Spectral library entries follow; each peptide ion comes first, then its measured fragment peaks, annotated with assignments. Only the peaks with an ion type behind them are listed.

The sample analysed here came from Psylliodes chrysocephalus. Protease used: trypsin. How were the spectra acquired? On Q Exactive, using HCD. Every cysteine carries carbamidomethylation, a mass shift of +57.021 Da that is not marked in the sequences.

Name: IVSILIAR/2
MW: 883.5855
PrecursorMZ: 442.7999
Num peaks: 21
72.081 23 immonium V
86.097 100 immonium L/I
158.092 2 y1-NH3
173.129 8 int(SI-CO)
175.119 10 y1
183.113 3 int(SI-H2O)
185.165 53 a2
199.181 6 int(IL-CO)
201.123 11 int(SI)
213.160 18 b2
227.176 2 int(IL)
246.156 3 y2
282.182 4 b3-H2O
296.197 8 int(SIL-H2O)
300.191 3 b3
314.207 3 int(SIL)
359.239 4 y3
472.324 9 y4
585.407 3 y5
672.440 33 y6
771.512 3 y7
ID confidence: 99%

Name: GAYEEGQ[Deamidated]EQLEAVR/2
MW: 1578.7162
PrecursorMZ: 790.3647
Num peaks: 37
136.076 100 immonium Y
158.092 3 y1-NH3
175.119 36 y1
187.072 7 int(EG)
241.083 4 int(EE-H2O)
258.109 9 int(EQ)
259.092 7 int(EE)
265.118 16 int(YE-CO)
274.187 9 y2
292.129 31 b3
293.112 38 int(YE)
298.104 5 int(EEG-H2O)
316.113 6 int(EEG)
345.224 25 y3
369.140 4 int(Q[Deamidated]EQ-H2O)
387.152 4 int(Q[Deamidated]EQ)
393.175 9 a4
403.162 4 b4-H2O
421.171 12 b4
422.155 13 int(YEE)
474.266 22 y4
522.222 2 a5
532.205 3 b5-H2O
550.218 4 b5
587.352 18 y5
715.409 21 y6
726.337 2 y12^2
781.358 7 precursor-H2O^2
844.452 35 y7
955.491 2 y8-H2O
973.495 17 y8
1012.509 4 y9-H2O
1030.516 88 y9
1141.554 11 y10-H2O
1159.560 62 y10
1270.597 7 y11-H2O
1288.598 23 y11
ID confidence: 99%